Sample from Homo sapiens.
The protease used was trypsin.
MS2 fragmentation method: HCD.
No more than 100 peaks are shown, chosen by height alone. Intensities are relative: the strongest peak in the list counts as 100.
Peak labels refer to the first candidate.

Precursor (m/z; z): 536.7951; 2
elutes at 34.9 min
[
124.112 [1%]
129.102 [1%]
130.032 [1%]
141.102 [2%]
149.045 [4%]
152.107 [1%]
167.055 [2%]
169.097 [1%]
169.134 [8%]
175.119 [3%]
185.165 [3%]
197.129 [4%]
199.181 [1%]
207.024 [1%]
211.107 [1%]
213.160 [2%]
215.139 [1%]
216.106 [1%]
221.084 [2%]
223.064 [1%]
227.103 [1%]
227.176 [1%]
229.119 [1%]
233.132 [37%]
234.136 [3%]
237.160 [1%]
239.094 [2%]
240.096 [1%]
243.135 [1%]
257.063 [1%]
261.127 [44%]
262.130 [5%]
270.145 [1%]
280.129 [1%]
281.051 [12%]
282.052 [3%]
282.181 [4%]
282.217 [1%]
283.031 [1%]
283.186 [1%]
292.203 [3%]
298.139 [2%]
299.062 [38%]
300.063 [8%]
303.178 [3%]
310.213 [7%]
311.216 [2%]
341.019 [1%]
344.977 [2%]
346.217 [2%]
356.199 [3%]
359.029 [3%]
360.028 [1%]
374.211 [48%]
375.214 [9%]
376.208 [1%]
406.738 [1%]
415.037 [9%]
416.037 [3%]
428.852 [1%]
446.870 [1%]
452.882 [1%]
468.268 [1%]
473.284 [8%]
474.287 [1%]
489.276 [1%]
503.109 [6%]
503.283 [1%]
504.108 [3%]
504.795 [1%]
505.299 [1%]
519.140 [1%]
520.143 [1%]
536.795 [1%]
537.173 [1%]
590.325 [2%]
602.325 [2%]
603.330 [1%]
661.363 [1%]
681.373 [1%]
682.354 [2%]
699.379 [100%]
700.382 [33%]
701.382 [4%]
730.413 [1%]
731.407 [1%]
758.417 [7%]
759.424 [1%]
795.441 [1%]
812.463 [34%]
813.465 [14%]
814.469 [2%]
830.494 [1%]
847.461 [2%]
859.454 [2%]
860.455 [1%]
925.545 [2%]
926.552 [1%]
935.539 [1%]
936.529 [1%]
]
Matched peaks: y1 at 175.119, b2-64 at 197.129, int IL-28 at 199.181, int PE at 227.103, int IL at 227.176, a2 at 233.132, a2 M+1 at 234.136, b2 at 261.127, b2 M+1 at 262.130, y2 at 303.178, b3-64 at 310.213, b3-64 M+1 at 311.216, a3 at 346.217, b3-18 at 356.199, b3 at 374.211, b3 M+1 at 375.214, y7(2+) at 406.738, y4 at 473.284, y4 M+1 at 474.287, parent-64(2+) at 504.795, parent-64(2+) M+1 at 505.299, parent(2+) at 536.795, y5 at 602.325, y5 M+1 at 603.330, y6-18 at 681.373, y6-17 at 682.354, y6 at 699.379, y6 M+1 at 700.382, y6 M+2 at 701.382, y7-17 at 795.441, y7 at 812.463, y7 M+1 at 813.465, y7 M+2 at 814.469, y8 at 925.545, y8 M+1 at 926.552
Interpretation: M(+15.99)ILPEGIQR (prob. 99%)
Modified residues: oxidation on M1 | Molecular formula: C46H81N13O14S | Theoretical neutral mass: 1071.5747 Da | Precursor error: +0.9 ppm | Intensity explained: 70% | Protein: Activating signal cointegrator 1 complex subunit 3 (ASCC3, Q8N3C0) | Position in protein: 424-432 | Protein's organism: Homo sapiens | Neutral mass: 1071.576 Da | Order taken from the database: G6-I7